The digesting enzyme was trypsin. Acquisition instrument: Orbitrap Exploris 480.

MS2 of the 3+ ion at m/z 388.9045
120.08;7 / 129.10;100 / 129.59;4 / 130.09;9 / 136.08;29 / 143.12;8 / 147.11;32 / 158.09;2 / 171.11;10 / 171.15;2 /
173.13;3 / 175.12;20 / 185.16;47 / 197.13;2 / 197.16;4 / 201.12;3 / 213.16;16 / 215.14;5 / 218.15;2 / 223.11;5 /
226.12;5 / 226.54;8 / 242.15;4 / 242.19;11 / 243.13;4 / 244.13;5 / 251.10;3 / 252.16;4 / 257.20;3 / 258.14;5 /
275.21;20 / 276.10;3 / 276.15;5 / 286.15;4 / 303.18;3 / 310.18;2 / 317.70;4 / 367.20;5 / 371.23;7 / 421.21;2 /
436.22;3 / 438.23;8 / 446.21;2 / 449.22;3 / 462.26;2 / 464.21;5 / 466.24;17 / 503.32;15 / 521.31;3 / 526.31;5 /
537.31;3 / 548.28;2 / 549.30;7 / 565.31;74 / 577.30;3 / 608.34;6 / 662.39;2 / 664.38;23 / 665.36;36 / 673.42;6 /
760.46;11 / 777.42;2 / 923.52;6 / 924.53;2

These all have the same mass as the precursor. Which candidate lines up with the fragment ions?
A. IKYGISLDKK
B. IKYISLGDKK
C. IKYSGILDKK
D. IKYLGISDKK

The peptide is IKYSGILDKK (C).

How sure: 99%
Peak assignments: 129.10 = y1-H2O+, 129.59 = y2-NH3++, 130.09 = y1-NH3+, 136.08 = immonium Y, 147.11 = y1+, 242.19 = b2+, 252.16 = y4++, 257.20 = y2-H2O+, 258.14 = internal SGI, 275.21 = y2+, 421.21 = internal YSGI, 436.22 = internal KYSG, 462.26 = y8++, 503.32 = y4+, 526.31 = y9++, 549.30 = b5+, 662.39 = b6+, 673.42 = y6+, 760.46 = y7+, 923.52 = y8+
Probably co-isolated: LGAVAGYK (2+), giving 171.11 = b2+, 242.15 = b3+, 310.18 = y2+, 367.20 = y3+, 438.23 = y4+, 537.31 = y5+, 608.34 = y6+, 665.36 = y7+